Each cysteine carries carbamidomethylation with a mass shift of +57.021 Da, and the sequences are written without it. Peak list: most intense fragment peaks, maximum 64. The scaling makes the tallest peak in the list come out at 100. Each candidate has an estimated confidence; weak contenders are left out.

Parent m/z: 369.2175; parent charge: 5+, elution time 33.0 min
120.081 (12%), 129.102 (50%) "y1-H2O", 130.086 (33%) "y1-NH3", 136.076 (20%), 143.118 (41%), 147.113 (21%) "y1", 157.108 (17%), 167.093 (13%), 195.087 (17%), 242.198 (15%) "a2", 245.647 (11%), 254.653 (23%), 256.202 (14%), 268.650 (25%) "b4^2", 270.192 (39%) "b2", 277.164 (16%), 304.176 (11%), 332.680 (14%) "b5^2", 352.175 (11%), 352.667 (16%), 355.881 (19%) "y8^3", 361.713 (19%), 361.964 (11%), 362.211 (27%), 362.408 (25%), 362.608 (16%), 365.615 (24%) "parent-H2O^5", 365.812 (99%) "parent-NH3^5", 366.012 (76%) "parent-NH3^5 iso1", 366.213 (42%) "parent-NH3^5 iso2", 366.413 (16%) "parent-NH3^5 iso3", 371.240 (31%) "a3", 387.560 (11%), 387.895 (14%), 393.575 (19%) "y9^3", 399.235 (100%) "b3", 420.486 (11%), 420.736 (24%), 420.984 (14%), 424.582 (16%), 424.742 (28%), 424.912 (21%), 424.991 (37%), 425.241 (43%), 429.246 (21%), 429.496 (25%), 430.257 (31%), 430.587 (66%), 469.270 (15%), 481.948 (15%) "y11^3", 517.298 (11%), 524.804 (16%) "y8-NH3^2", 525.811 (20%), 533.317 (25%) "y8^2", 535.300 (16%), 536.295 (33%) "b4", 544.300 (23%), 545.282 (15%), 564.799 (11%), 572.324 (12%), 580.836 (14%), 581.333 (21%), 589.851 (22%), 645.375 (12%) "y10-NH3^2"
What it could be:
1) RLEHQLHERLRLNK (prob. 0.90)
Modified residues: none; Molecular formula: C79H136N30O21; Theoretical neutral mass: 1841.0496 Da; Precursor mass error: +0.8 ppm; Share of listed intensity explained: 46%; Cleavages seen: 6 of 13; Taxon: Trichoplusia ni; Order taken from the database: R1-L2, H7-N13

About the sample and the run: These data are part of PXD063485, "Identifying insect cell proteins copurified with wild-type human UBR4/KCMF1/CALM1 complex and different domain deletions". Sample source (organism): Trichoplusia ni. Protein digestion was performed with trypsin. Spectra were acquired by HCD fragmentation; the instrument was Orbitrap Exploris 480.